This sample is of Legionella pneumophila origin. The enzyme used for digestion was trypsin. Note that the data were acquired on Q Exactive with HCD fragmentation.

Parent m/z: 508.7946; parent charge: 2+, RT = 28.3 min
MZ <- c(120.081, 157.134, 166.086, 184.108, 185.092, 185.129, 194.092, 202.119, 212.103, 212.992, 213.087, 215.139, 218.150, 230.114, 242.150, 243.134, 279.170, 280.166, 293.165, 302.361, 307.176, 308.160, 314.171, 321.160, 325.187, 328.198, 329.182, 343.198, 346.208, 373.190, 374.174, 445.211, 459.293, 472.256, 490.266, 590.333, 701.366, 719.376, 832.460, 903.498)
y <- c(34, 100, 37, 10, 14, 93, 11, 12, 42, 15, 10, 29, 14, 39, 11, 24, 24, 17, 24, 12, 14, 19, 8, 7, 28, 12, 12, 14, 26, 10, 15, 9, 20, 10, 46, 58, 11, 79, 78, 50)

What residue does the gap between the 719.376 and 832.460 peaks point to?
Here the gap is 113.084, a match for leucine or isoleucine (L/I) with its residue mass of 113.084.

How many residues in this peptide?
The peptide has 9 residues.

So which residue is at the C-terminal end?
Residue: lysine (K).

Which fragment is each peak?
218.150  y2 +AK
346.208  y3 +Q
459.293  y4 +I
590.333  y5 +M
719.376  y6 +E
832.460  y7 +I
903.498  y8 +A
185.129  b2 +IA
328.198  y3-H2O
329.182  y3-NH3
701.366  y6-H2O
157.134  a2
215.139  IE-CO internal
242.150  IQ internal
243.134  IE internal
314.171  AIE internal
373.190  MIQ internal
374.174  IEM internal
445.211  AIEM internal

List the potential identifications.
IAIEMIQAK (99%)

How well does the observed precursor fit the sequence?
The m/z calculates to 508.7941, so the error is +1.0 ppm.

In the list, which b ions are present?
b2.